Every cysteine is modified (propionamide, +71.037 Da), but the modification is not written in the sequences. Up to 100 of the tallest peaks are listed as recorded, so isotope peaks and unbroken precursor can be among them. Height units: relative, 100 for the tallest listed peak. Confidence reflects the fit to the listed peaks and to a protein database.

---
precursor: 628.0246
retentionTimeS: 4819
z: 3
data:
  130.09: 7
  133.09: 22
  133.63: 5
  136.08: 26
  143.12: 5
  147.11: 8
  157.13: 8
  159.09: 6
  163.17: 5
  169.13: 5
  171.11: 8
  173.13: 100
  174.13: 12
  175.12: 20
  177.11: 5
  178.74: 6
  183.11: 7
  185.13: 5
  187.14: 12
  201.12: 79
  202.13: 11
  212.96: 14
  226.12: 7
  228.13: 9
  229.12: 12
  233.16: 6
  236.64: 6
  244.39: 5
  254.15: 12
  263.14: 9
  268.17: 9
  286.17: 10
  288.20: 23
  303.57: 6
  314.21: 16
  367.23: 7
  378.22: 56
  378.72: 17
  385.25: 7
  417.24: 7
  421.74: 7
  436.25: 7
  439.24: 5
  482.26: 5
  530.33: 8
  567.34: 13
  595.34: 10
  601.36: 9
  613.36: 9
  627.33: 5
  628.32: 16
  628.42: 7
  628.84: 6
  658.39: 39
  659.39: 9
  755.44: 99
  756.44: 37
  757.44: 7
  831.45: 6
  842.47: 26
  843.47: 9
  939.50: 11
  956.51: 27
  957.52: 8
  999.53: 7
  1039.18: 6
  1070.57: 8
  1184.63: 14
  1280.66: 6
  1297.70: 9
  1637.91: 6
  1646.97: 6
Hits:
1. TVLATVLDLNSPGALELR (0.99)
Mods: none; Precursor error: -2.7 ppm; Intensity explained: 71%; Backbone bonds with an ion: 14 of 17; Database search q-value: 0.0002; From protein: 11-beta-hydroxysteroid dehydrogenase type 2 (HSD11B2, O77667); Position in protein: 108-125; Taxon: Bos taurus; Cleavage: one end was not made by the enzyme
Peak identities:
175.12 → y_1
288.20 → y_2
417.24 → y_3
530.33 → y_4
601.36 → y_5
658.39 → y_6
755.44 → y_7
378.22 → y_7^2
842.47 → y_8
421.74 → y_8^2
956.51 → y_9
1184.63 → y_11
1297.70 → y_12
201.12 → b_2
314.21 → b_3
385.25 → b_4
183.11 → b_2-H2O
367.23 → b_4-H2O
567.34 → b_6-H2O
173.13 → a_2
157.13 → internal-LA-CO
185.13 → internal-LA
226.12 → internal-PGA
228.13 → internal-LN
229.12 → internal-LD
268.17 → internal-LAT-H2O
286.17 → internal-LAT
174.13 → a_2+i
202.13 → b_2+i
378.72 → y_7^2+i
659.39 → y_6+i
756.44 → y_7+i
757.44 → y_7+2i
843.47 → y_8+i
957.52 → y_9+i

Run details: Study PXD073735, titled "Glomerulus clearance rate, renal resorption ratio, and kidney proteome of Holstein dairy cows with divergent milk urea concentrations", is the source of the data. Taxonomy: Bos taurus. Conditions of this sample: strain: German Holstein; material: kidney cortex and medulla; medium: total mixed ration, 15% crude protein. The proteins underwent trypsin digestion. Which instrument? Q Exactive HF.